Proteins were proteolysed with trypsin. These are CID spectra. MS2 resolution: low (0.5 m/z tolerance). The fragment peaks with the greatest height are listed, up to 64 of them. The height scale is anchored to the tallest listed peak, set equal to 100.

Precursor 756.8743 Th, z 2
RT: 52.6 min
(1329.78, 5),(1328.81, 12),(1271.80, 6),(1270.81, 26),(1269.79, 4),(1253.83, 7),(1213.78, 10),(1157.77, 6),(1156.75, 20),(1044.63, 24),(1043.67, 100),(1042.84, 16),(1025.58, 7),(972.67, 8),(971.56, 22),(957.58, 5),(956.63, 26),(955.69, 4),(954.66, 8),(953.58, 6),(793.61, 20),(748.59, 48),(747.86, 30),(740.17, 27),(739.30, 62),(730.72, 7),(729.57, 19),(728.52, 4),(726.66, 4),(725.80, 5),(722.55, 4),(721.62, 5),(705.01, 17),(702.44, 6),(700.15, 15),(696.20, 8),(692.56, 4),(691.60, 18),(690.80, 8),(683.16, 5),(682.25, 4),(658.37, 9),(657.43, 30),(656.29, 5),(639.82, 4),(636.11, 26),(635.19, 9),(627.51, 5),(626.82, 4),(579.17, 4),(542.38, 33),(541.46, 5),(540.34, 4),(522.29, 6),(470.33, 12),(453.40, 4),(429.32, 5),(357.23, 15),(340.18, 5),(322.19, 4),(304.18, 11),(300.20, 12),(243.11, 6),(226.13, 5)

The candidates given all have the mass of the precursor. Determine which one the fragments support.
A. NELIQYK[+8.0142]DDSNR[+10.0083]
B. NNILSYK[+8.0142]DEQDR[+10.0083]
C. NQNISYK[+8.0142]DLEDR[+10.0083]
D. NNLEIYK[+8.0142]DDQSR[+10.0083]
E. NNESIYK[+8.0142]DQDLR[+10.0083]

C

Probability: 99%
Peak annotations: b2-NH3 226.13, b2 243.11, y2 300.20, b3-NH3 340.18, b3 357.23, y3 429.32, b4-NH3 453.40, b4 470.33, b5-NH3 540.34, y4 542.38, y9²⁺ 579.17, y10²⁺ 636.11, y5 657.43, y5 iso1 658.37, y11²⁺ 700.15, b6-H2O 702.44, precursor-H2O²⁺ 747.86, y6 793.61, b8-H2O 953.58, b8-NH3 954.66, b8-NH3 iso1 955.69, y7 956.63, y7 iso1 957.58, b8 971.56, b8 iso1 972.67, y8-H2O 1025.58, y8 1043.67, y8 iso1 1044.63, y9 1156.75, y9 iso1 1157.77, b10 1213.78, y10-NH3 1253.83, y10 1270.81, y10 iso1 1271.80, b11 1328.81, b11 iso1 1329.78